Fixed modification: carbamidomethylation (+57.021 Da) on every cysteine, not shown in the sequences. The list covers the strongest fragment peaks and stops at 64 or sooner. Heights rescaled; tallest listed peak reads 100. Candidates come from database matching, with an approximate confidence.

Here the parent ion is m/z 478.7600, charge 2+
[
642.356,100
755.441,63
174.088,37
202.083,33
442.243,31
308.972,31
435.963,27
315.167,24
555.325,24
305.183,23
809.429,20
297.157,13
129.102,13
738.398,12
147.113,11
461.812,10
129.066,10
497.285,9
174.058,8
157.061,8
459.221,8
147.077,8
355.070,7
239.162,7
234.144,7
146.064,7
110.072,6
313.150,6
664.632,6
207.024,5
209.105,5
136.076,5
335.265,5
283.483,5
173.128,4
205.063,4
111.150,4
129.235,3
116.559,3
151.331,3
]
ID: NSLSLHASK, 0.90
Elemental formula: C40H69N13O14
Calculated mass: 955.5087 Da
Mass error: -3.4 ppm
Explained intensity: 63%
Protein match: Conserved oligomeric Golgi complex subunit 6 (COG6, Q9Y2V7)
Species: Homo sapiens
Measured neutral mass: 955.505 Da
Order not shown by the fragments: N1-S2
Marked peaks:
| m/z | ion |
|---|---|
| 110.072 | H immonium |
| 129.102 | y1-H2O |
| 147.113 | y1 |
| 174.088 | a2 |
| 202.083 | b2 |
| 209.105 | int. HA |
| 234.144 | y2 |
| 297.157 | b3-H2O |
| 305.183 | y3 |
| 315.167 | b3 |
| 442.243 | y4 |
| 555.325 | y5 |
| 642.356 | y6 |
| 755.441 | y7 |

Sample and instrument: Organism(s): Homo sapiens. Fragmentation = HCD.